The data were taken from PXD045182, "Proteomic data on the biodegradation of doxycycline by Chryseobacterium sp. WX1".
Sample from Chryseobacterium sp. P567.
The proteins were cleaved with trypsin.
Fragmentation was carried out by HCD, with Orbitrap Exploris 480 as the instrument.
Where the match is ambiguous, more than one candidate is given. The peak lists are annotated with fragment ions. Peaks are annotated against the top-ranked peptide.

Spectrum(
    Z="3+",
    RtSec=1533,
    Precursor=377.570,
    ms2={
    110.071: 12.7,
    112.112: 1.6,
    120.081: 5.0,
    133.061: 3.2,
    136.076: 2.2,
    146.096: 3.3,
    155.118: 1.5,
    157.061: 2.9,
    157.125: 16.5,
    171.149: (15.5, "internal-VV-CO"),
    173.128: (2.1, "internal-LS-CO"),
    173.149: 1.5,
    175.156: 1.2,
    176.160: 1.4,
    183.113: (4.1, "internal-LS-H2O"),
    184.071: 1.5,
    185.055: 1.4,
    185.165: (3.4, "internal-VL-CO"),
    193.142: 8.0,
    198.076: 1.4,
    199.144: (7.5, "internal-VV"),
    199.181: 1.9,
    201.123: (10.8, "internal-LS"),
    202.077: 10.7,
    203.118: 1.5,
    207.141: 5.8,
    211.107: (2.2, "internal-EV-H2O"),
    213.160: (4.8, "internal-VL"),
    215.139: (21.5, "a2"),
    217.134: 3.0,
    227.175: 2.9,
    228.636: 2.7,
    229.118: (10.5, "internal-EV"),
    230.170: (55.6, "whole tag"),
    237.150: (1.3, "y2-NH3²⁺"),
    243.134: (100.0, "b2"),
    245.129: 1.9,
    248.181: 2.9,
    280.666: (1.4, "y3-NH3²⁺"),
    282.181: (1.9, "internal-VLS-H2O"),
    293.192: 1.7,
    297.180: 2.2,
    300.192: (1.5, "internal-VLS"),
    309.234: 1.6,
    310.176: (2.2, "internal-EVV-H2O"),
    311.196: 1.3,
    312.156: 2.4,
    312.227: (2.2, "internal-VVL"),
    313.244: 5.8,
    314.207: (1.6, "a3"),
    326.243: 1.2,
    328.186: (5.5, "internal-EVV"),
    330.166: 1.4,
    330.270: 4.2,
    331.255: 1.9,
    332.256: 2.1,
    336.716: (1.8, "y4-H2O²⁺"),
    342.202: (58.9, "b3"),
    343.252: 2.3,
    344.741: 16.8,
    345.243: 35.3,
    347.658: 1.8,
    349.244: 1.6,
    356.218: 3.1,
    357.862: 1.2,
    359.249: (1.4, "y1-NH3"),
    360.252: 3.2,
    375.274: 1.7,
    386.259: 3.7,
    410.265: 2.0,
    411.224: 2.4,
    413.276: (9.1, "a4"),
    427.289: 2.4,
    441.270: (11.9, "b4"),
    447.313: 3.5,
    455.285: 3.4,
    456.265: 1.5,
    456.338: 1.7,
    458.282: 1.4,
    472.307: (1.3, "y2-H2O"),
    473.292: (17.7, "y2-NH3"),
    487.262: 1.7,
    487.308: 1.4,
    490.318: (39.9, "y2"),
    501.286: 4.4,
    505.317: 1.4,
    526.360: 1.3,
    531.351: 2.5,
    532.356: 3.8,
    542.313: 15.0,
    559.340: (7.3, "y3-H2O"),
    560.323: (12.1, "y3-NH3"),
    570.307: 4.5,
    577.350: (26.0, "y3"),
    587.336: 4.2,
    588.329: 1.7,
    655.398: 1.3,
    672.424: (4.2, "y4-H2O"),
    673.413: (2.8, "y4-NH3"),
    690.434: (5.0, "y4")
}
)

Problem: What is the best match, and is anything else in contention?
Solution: LEVVLSNK(tmt) [0.98]

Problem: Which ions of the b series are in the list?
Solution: b2, b3 and b4.

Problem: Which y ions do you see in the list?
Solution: y2, y3 and y4.

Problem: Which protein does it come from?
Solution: PDZ domain-containing protein (EG352_17010, A0AAD0YXV7, Chryseobacterium indologenes), residues 148 to 155; it is shared, with other genes numbering 5.

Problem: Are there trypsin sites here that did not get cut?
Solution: There are none.